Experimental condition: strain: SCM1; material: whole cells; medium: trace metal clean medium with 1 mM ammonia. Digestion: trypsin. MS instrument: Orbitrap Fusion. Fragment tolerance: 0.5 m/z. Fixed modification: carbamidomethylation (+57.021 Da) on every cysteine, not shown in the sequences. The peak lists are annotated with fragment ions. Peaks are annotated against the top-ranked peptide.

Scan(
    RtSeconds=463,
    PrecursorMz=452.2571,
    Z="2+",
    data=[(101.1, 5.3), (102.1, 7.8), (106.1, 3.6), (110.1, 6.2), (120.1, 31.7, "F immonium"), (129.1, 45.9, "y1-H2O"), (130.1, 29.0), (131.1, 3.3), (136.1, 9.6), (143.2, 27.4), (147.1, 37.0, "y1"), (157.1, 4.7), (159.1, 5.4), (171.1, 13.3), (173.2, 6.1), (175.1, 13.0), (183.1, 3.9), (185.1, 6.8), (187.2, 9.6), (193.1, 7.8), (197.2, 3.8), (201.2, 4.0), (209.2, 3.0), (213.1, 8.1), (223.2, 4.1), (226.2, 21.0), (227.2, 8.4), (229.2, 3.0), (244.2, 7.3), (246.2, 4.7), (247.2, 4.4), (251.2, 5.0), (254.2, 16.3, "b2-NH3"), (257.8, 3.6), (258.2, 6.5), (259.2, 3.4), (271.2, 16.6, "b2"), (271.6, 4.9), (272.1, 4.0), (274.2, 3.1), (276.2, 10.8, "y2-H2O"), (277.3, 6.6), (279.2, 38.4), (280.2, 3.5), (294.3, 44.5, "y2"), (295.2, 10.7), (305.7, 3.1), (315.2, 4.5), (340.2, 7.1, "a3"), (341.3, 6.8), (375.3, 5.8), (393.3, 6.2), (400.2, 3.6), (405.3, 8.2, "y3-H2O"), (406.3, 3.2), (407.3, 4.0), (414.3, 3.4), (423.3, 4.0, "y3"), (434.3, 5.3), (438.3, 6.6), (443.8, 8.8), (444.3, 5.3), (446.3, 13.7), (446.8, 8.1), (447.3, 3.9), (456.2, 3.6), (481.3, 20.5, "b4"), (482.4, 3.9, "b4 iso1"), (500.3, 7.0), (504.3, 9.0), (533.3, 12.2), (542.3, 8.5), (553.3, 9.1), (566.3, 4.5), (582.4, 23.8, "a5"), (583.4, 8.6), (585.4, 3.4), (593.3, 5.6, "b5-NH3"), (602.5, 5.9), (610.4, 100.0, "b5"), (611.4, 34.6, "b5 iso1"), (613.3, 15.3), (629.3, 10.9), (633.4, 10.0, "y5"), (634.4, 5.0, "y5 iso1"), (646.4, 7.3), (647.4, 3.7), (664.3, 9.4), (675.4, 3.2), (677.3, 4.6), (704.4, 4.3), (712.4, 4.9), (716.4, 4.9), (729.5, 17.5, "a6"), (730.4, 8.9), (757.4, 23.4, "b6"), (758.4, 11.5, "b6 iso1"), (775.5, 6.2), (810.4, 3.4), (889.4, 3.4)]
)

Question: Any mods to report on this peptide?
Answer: No, nothing to report.

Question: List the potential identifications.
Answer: {"NRPIEFK": 0.99}

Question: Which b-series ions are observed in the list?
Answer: b2, b4, b5 and b6.

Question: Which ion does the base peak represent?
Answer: m/z 610.4 is b5: the first 5 residues (NRPIE), charge 1+.

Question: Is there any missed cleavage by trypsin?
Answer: There are none.